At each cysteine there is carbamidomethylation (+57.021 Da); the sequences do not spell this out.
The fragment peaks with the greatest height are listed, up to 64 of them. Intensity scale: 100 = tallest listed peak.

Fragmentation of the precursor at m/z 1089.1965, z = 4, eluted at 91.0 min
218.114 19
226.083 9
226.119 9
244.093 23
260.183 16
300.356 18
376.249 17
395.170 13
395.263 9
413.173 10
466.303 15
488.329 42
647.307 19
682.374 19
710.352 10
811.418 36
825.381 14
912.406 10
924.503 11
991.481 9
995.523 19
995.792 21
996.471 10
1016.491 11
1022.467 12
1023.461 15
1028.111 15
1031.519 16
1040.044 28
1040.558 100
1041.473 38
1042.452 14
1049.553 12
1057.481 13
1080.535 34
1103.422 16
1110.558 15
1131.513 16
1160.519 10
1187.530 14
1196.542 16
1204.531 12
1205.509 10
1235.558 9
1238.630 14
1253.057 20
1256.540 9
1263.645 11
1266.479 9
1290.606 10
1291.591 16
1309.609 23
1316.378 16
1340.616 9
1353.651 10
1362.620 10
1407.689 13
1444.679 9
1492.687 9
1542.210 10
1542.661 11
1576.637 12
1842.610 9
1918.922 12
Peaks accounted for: 395.263 (y3 +MIK[+4.0251]), 466.303 (y4 +A), 682.374 (y6 +TD), 811.418 (y7 +E), 924.503 (y8 +I), 995.523 (y9 +A), 1110.558 (y10 +D), 1238.630 (y11 +Q), 1353.651 (y12 +D), 1016.491 (y18^2+), 1131.513 (y20^2+ +DD), 1253.057 (y22^2+ +NE), 1309.609 (y23^2+ +L), 413.173 (b4), 710.352 (b7 +PSL), 825.381 (b8 +D), 1187.530 (y21-NH3^2+), 395.170 (b4-H2O), 1103.422 (b10-H2O), 1266.479 (b11-H3PO4)
Candidate sequences:
* HSTSPSLDS[+79.9663]EY[+79.9663]NEELNEDDSQSDEK[+4.0251]DQDAIETDAMIK[+4.0251], 40%
* HSTSPS[+79.9663]LDS[+79.9663]EYNEELNEDDSQSDEK[+4.0251]DQDAIETDAMIK[+4.0251], 15%
* HSTS[+79.9663]PSLDS[+79.9663]EYNEELNEDDSQSDEK[+4.0251]DQDAIETDAMIK[+4.0251], 10%
* HSTS[+79.9663]PS[+79.9663]LDSEYNEELNEDDSQSDEK[+4.0251]DQDAIETDAMIK[+4.0251], 10%
The peaks do not settle the modification site.

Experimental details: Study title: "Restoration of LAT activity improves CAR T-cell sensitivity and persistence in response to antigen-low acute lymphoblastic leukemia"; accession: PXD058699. Source organism: Homo sapiens. Experimental condition: strain: Jurkat (CD22BBz CAR clone) co-incubated with NALM6; material: cells; time: 15 min co-incubation; extract: phosphopeptides (TiO2 and Fe-NTA enrichment); fraction: high pH fraction 11. Proteolysis: trypsin. The mass spectrometer used was Q Exactive HF-X, with HCD as the fragmentation method.